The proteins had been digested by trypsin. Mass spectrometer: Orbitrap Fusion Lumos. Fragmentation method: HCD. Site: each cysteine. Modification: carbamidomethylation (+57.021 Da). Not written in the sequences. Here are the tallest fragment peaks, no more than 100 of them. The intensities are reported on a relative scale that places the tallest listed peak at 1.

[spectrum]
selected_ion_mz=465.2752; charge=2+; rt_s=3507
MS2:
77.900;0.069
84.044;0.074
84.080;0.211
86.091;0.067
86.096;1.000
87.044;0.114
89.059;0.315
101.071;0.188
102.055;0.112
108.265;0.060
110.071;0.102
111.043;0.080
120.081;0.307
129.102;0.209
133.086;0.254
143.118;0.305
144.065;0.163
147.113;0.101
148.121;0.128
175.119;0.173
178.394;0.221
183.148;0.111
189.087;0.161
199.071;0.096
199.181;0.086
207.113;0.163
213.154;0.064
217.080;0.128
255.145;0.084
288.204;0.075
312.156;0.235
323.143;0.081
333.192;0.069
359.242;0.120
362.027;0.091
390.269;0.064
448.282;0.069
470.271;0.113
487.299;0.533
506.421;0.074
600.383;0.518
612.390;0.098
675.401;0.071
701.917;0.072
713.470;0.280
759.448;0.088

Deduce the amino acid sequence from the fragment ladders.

The precursor ion (m/z 465.2752, charge 2+) has a neutral mass of 928.536 Da.

The y series is read from the C-terminus and starts from water plus a proton (19.018):
y1 175.119: +156.101 = R
y2 288.204: +113.085 = L/I
y3 359.242: +71.038 = A
y4 487.299: +128.057 = Q
y5 600.383: +113.084 = L/I
y6 713.470: +113.087 = L/I
Whole peptide (MH+) minus the last y ion: 216.07 = a gap that could be D + T, or E + S

Putting the steps together: <gap 216.07>LLQALR. This is not a full sequence. Each L may be isoleucine.

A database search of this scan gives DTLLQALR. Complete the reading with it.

216.07 = DT (calculated 216.075)
Calculated mass 928.534 Da; observed 928.536 Da.

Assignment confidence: confident, 99%
Fragment assignments: 84.044 imm(Q-NH3) | 86.096 imm(L/I) | 101.071 imm(Q) | 175.119 y1 | 189.087 a2 | 199.071 b2-H2O | 217.080 b2 | 288.204 y2 | 312.156 b3-H2O | 359.242 y3 | 470.271 y4-NH3 | 487.299 y4 | 600.383 y5 | 713.470 y6